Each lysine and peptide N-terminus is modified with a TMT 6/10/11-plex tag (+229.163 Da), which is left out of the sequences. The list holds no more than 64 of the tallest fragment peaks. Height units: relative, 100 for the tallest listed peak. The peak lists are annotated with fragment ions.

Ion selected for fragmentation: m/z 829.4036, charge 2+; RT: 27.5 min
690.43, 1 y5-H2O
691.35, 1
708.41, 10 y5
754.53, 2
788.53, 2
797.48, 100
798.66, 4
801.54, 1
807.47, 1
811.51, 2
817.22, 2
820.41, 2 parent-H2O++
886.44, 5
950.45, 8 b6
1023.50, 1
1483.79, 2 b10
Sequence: EM(ox)ESIDQYIER (0.90)
PTMs: oxidation on M2; Molecular formula: C67[13C]4H113N16[15N]O26S; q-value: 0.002; From protein: Nucleolar and spindle-associated protein 1 (NUSAP1, Q9BXS6); Position in protein: 195-205; Species: Homo sapiens; Measured neutral mass: 1656.793 Da; Order not fixed by the main ion series: E1-D6, Q7-E10

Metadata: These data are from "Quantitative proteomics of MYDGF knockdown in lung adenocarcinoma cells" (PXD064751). Origin (species): Homo sapiens. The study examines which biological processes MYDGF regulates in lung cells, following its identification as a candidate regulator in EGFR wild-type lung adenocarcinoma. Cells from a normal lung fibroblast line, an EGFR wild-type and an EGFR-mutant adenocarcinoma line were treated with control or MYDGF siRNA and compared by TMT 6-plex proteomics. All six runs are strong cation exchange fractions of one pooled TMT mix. Digestion was done with trypsin. The mass spectrometer used was Orbitrap Fusion Lumos, with CID as the fragmentation method. Fragment tolerance: 0.5 m/z.